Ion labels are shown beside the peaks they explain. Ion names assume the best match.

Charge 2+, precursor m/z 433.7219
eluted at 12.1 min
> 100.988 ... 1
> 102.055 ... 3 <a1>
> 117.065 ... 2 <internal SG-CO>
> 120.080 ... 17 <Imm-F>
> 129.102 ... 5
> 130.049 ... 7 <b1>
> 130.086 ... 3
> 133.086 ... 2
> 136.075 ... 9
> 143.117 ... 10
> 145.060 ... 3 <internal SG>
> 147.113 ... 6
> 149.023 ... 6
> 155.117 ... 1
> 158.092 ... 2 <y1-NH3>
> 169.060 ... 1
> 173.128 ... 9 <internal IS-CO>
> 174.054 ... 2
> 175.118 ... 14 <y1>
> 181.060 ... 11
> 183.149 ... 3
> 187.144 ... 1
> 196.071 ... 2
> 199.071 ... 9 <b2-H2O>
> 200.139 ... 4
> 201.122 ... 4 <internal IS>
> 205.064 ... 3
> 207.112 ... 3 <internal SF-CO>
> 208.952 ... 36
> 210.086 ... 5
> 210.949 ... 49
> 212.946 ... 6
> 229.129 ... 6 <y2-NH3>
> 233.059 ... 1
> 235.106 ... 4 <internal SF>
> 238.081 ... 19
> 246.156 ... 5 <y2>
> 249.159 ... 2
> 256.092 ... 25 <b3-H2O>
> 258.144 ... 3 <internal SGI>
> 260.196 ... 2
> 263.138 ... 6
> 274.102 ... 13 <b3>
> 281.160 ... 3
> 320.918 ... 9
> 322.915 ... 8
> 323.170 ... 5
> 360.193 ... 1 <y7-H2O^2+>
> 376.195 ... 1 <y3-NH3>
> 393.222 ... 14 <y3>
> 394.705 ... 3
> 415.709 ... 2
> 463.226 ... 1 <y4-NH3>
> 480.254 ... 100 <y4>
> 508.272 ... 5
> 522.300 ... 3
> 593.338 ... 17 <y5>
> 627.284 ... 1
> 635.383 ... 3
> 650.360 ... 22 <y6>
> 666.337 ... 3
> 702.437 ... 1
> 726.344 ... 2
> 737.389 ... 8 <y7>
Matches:
1. (ac)-SSGISFAR (99%)
Molecular formula: C37H59N11O13; Explained intensity: 54%; Cleavages seen: 7 of 7; Order not shown by the fragments: none

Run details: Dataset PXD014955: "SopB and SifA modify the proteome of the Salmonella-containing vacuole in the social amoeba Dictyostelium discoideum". The study's record names Dictyostelium discoideum and Salmonella enterica subsp. enterica serovar Typhimurium str. 14028S. Experimental condition: fraction: gel slice 3. Digestion of the proteins employed trypsin. Recorded with HCD fragmentation (instrument: Q Exactive).